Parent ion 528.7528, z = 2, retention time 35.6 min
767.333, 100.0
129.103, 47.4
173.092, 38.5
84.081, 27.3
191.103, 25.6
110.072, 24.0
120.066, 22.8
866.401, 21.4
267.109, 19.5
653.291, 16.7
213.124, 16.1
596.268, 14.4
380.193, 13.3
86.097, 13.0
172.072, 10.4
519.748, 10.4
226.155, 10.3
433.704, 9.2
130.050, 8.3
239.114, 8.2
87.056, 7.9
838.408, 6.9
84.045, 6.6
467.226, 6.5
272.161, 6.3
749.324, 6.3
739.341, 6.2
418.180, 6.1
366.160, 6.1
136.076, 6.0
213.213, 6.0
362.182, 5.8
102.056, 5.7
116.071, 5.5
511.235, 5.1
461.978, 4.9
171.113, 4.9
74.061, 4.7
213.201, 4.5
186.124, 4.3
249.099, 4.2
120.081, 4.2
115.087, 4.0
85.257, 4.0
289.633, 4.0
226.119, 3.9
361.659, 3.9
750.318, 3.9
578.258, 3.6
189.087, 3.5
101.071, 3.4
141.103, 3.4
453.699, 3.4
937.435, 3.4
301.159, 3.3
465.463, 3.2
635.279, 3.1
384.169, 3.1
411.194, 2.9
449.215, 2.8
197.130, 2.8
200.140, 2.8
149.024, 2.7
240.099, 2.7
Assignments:
74.06	imm T
84.05	imm E-H2O
86.10	imm L/I
87.06	imm N
102.06	y(1)-H2O
110.07	imm H
120.07	y(1)
171.11	internal VA
172.07	internal GN
173.09	y(2)-H2O
191.10	y(2)
239.11	a(2)
249.10	b(2)-H2O
267.11	b(2)
272.16	y(3)-H2O
289.63	b(5)-H2O²⁺
362.18	b(3)-H2O
380.19	b(3)
384.17	b(7)²⁺
433.70	b(8)²⁺
449.22	b(4)-H2O
467.23	b(4)
519.75	prec-H2O²⁺
578.26	b(5)-H2O
596.27	b(5)
635.28	b(6)-H2O
653.29	b(6)
739.34	a(7)
749.32	b(7)-H2O
767.33	b(7)
838.41	a(8)
866.40	b(8)
937.44	b(9)
Candidate sequences:
- HEISEGNVAT, probability 0.99
Modifications: none; Error: +2.5 ppm; Cleavages seen: 8 of 9; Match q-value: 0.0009; From protein: SWI/SNF complex subunit SMARCC1 (SMARCC1, Q92922); Species: Homo sapiens

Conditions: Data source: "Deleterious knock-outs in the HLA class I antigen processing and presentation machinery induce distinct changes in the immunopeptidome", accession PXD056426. The biological material was derived from Homo sapiens. Recorded for this sample: strain: HAP1; material: cultured cells; extract: HLA class I immunopeptides (W6/32 immunoprecipitation). Which protease was used? None; the peptides were measured undigested. How were the spectra acquired? On Q Exactive HF, using HCD.